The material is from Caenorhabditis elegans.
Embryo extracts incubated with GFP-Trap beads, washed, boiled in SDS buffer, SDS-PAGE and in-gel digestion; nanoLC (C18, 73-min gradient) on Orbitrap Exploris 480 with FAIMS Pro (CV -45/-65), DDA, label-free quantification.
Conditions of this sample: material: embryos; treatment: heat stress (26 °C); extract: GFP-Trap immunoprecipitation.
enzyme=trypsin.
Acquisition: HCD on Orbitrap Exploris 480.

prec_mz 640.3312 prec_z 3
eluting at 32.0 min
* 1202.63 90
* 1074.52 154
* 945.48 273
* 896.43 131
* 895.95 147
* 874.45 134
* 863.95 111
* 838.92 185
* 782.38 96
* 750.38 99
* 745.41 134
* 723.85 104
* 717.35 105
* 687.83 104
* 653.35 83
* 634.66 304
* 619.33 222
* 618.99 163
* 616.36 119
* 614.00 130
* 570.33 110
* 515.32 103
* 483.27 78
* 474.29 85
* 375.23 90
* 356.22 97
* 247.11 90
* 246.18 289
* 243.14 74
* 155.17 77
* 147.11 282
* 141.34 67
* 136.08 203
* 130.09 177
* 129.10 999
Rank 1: KNIDVM(ox)KEAEEAAVEVK
Posterior probability: 99%
PTMs: oxidation on M6
Elemental formula: C81H139N21O30S
Theoretical neutral mass: 1917.9717 Da
Error: +0.0 ppm
Explained intensity: 81%
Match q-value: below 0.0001
Order not fixed by the main ion series: D4-V5
Ions assigned:
147.11  y1 +K
246.18  y2 +V
375.23  y3 +E
474.29  y4 +V
616.36  y6 +AA
745.41  y7 +E
874.45  y8 +E
945.48  y9 +A
1074.52  y10 +E
1202.63  y11 +K
782.38  y14++ +DVM(ox)
838.92  y15++ +I
895.95  y16++ +N
243.14  b2 +KN
356.22  b3 +I
570.33  b5 +DV
717.35  b6 +M(ox)
687.83  b12++
129.10  y1-H2O
130.09  y1-NH3
750.38  y14-CH4SO++
863.95  y16-CH4SO++
618.99  prec-CH4SO+++
634.66  prec-NH3+++
619.33  prec-CH4SO+++ isotope